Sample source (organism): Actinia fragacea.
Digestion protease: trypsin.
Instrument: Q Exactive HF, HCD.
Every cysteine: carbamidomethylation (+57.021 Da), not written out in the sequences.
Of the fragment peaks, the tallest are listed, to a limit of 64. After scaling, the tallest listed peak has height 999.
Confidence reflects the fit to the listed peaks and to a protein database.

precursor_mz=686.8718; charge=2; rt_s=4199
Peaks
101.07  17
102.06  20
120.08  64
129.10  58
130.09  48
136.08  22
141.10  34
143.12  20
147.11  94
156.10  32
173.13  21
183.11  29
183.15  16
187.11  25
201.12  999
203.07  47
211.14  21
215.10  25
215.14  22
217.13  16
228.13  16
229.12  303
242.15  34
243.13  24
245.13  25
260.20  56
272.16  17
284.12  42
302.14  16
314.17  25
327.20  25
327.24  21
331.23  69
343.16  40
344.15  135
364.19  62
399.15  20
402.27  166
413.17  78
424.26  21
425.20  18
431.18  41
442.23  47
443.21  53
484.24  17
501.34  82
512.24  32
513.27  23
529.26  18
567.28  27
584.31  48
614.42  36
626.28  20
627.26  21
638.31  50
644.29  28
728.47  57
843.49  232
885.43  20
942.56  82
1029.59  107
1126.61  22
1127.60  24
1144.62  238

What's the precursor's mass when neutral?
The value is 1371.729 Da, the product of (m/z − 1.00728) and 2.

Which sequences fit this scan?
DIDSVDNLVAAIK
P(correct): 99%
Other contenders: nothing close

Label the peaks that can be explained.
- 147.11: y(1)
- 260.20: y(2)
- 331.23: y(3)
- 402.27: y(4)
- 501.34: y(5)
- 614.42: y(6)
- 728.47: y(7)
- 843.49: y(8)
- 942.56: y(9)
- 1029.59: y(10)
- 1144.62: y(11)
- 229.12: b(2)
- 344.15: b(3)
- 431.18: b(4)
- 129.10: y(1)-H2O
- 130.09: y(1)-NH3
- 1126.61: y(11)-H2O
- 1127.60: y(11)-NH3
- 413.17: b(4)-H2O
- 512.24: b(5)-H2O
- 627.26: b(6)-H2O
- 201.12: a(2)
- 187.11: int(SV)
- 203.07: int(DS)
- 215.10: int(VD)
- 228.13: int(NL)
- 242.15: int(VAA)
- 284.12: int(DSV-H2O)
- 302.14: int(DSV)
- 327.20: int(NLV)
- 343.16: int(DNL)
- 442.23: int(VDNL)

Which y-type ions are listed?
y1, y2, y3, y4, y5, y6, y7, y8, y9, y10 and y11.

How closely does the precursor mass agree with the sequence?
The error is +3.3 ppm, given a calculated m/z of 686.8696.

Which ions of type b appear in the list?
b2, b3 and b4.